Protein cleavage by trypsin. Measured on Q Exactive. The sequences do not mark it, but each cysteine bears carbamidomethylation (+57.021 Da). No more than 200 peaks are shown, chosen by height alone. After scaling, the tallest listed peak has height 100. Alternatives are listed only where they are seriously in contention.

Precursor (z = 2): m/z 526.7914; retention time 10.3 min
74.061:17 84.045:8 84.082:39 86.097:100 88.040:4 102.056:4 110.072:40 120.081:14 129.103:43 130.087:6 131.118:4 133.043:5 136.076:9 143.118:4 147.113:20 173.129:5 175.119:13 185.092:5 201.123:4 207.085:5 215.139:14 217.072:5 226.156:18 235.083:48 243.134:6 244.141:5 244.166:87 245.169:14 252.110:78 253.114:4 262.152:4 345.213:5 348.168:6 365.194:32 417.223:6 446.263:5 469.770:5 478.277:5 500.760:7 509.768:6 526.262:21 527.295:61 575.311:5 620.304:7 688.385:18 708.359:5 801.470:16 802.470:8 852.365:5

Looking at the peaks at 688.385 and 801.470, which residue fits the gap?
Spacing 113.085 -> leucine or isoleucine (L/I), residue mass 113.084.

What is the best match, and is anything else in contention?
#1 NHLLETTPK - 99%

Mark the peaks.
  147.113 y_1
  244.166 y_2
  345.213 y_3
  446.263 y_4
  575.311 y_5
  688.385 y_6
  801.470 y_7
  469.770 y_8^2
  252.110 b_2
  365.194 b_3
  478.277 b_4
  708.359 b_6
  129.103 y_1-18
  130.087 y_1-17
  226.156 y_2-18
  235.083 b_2-17
  348.168 b_3-17
  215.139 int(LE-28)
  243.134 int(LE)
  74.061 immonium T
  84.045 immonium E-18
  84.082 immonium K-17
  86.097 immonium L/I
  102.056 immonium E
  110.072 immonium H
  245.169 y_2 iso1
  253.114 b_2 iso1
  802.470 y_7 iso1

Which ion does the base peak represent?
m/z: 86.097 | Ion: immonium L/I | Description: the immonium ion of leucine or isoleucine